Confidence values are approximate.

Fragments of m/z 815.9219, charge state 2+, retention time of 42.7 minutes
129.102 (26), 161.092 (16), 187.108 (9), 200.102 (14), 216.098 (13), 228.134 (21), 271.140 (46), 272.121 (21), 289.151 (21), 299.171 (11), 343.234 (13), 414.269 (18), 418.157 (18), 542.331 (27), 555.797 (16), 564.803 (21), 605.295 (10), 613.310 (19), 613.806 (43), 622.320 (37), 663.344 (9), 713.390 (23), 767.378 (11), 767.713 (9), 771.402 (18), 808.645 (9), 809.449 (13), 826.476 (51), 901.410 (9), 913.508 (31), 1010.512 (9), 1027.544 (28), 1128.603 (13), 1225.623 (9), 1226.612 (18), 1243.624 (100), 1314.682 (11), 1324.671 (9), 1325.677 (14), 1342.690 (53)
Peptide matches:
  KTIAQGNLSNTDVQAA	0.99
Chemical formula: C67H115N21O26
Calculated mass: 1629.8322 Da
Precursor mass error: -1.8 ppm
Backbone bonds with an ion: 12 of 15
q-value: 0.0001
Matched peaks:
- 1243.624: b12
- 1342.690: b13
- 826.476: b8
- 271.140: y3-H2O
- 613.806: b12-NH3²⁺
- 622.320: b12²⁺
- 913.508: b9
- 1027.544: b10
- 542.331: b5
- 713.390: b7
- 289.151: y3
- 228.134: int NL
- 564.803: b11²⁺
- 272.121: y3-NH3
- 613.310: b12-H2O²⁺
- 1226.612: b12-NH3
- 418.157: int SNTD
- 414.269: b4
- 771.402: b15²⁺
- 555.797: b11-H2O²⁺
- 161.092: y2
- 200.102: int AQ
- 1325.677: b13-NH3
- 1128.603: b11
- 216.098: int NT
- 343.234: b3
- 809.449: b8-NH3
- 299.171: int VQA
- 1225.623: b12-H2O
- 1010.512: b10-NH3
- 663.344: b13-NH3²⁺
- 1324.671: b13-H2O

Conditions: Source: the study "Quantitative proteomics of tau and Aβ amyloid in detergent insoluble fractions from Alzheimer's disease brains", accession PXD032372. Origin (species): Homo sapiens. Sample details: material: frontal cortex; clinical group: Alzheimer's disease. Enzyme: Lys-N. Fragmentation: HCD; instrument: Orbitrap Eclipse.